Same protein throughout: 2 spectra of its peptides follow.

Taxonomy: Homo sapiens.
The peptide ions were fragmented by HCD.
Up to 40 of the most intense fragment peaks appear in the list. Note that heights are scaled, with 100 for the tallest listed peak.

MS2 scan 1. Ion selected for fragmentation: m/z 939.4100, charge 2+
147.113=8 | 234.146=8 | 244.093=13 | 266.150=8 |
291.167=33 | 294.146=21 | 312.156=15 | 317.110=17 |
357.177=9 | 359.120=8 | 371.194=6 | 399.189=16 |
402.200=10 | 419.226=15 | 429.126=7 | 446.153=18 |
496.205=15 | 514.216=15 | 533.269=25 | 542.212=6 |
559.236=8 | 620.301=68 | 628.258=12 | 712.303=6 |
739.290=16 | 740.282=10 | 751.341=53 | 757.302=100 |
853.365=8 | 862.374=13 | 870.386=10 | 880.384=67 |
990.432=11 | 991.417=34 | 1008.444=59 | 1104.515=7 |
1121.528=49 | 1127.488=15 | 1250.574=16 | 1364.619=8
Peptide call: [Gln->pyro-Glu]-QTVSDNELQEMSNQGSK (prob. 90%)
Explained peaks:
147.11,y1
234.15,y2
244.09,NE internal
291.17,y3
294.15,b3-18
312.16,b3
317.11,SDN internal
357.18,NEL internal
359.12,DNE internal
371.19,a4
399.19,b4
402.20,y4-17
419.23,y4
446.15,SDNE internal
496.21,b5-18
514.22,b5
533.27,y5
620.30,y6
628.26,b6
739.29,b7-18
740.28,b7-17
751.34,y7
757.30,b7
853.37,b8-17
862.37,y8-18
870.39,b8
880.38,y8
990.43,y9-18
991.42,y9-17
1008.44,y9
1121.53,y10
1127.49,b10
1250.57,y11
1364.62,y12

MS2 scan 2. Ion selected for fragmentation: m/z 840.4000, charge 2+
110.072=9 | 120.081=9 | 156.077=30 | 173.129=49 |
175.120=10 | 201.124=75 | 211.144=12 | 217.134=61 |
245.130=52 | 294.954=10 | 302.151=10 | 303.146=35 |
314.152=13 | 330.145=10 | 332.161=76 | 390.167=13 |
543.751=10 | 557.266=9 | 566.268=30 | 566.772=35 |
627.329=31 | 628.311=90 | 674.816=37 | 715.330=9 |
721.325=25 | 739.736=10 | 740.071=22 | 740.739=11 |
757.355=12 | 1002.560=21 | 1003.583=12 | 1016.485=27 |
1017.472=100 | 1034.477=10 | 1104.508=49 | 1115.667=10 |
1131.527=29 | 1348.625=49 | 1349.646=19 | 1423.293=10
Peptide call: SLMPFSPYEPLN[Deamidated]FH (prob. 90%)
Explained peaks:
110.07,imm H
120.08,imm F
156.08,y1
173.13,a2
201.12,b2
211.14,PL internal
217.13,PF-28 internal
245.13,PF internal
303.15,y2
314.15,b3-18
332.16,b3
390.17,PYE internal
543.75,y9-18^2
628.31,y5
674.82,y11^2
715.33,PYEPLN[Deamidated] internal
721.33,PFSPYE internal
757.36,y6
1017.47,y8
1034.48,b9-18
1104.51,y9
1131.53,b10-18
1348.63,y11

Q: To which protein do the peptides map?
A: Clusterin (CLU, P10909).

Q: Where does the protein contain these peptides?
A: QTVSDNELQEMSNQGSK (24-40), SLMPFSPYEPLNFH (228-241).

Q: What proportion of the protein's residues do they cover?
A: 31 of 449 amino acid residues (7%).